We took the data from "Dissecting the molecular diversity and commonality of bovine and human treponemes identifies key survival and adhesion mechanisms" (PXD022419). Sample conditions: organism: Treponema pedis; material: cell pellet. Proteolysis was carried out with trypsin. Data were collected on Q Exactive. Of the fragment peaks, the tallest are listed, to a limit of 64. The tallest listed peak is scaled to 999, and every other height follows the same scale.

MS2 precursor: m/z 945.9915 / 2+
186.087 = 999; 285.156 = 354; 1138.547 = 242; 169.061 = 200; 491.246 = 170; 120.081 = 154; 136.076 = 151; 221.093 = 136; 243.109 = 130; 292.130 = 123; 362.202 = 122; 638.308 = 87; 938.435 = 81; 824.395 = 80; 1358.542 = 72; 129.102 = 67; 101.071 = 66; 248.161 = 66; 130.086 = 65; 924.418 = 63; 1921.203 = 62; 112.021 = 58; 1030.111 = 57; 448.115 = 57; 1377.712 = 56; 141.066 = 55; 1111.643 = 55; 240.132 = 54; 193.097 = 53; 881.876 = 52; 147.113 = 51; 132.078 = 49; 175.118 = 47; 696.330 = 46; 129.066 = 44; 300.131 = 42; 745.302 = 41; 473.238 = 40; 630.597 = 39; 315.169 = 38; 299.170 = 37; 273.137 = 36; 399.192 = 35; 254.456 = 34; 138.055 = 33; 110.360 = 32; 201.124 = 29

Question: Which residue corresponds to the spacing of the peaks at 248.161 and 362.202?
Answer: Difference 114.041, in line with asparagine (N) (residue mass 114.043).

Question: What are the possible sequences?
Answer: GQVLNQLSLNWFENTK, probability 99%

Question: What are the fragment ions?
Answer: 101.071 imm(Q), 120.081 imm(F), 129.102 y1-H2O, 130.086 y1-NH3, 147.113 y1, 169.061 b2-NH3, 186.087 b2, 201.124 internal LS, 243.109 internal NQ, 248.161 y2, 285.156 b3, 315.169 internal SLN, 362.202 y3, 473.238 y4-H2O, 491.246 y4, 638.308 y5, 824.395 y6, 938.435 y7, 1138.547 y9

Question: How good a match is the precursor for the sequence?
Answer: The expected m/z is 945.9891, making the error +2.6 ppm.

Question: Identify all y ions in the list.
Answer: y1, y2, y3, y4, y5, y6, y7 and y9.

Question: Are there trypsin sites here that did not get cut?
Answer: Count: 0.

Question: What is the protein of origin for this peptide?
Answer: Phosphoribosylaminoimidazole-succinocarboxamide synthase (purC, S6A952, Treponema pedis), residues 60 to 75.